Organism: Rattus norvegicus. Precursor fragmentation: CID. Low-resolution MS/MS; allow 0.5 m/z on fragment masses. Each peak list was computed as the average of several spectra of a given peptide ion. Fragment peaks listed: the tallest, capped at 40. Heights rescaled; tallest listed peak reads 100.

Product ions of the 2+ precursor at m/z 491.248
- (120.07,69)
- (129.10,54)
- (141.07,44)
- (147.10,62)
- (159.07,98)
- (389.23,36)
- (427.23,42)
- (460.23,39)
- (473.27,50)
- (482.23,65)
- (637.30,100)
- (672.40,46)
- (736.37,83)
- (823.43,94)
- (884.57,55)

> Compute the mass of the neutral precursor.
Subtract 1.00728 from the m/z and multiply the result by 2: 980.481 Da.

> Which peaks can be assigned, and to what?
ion	m/z
y1	147.10
y5	637.30
y6	736.37
y7	823.43
b2	159.07
b5	460.23
y1-H2O	129.10
y3-H2O	389.23
b2-H2O	141.07
p-H2O++	482.23
immonium F	120.07

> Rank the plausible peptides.
GTSVDDFLK
Confidence: 0.99

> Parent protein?
RIMS-binding protein 2 (Rimbp2, Q9JIR1), residues 716 to 724.

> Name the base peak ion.
That's y5 at m/z 637.30, in other words the last 5 residues (DDFLK), charge 1+.

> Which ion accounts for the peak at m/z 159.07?
The peak at m/z 159.07 belongs to b2, i.e. the first 2 residues (GT), charge 1+.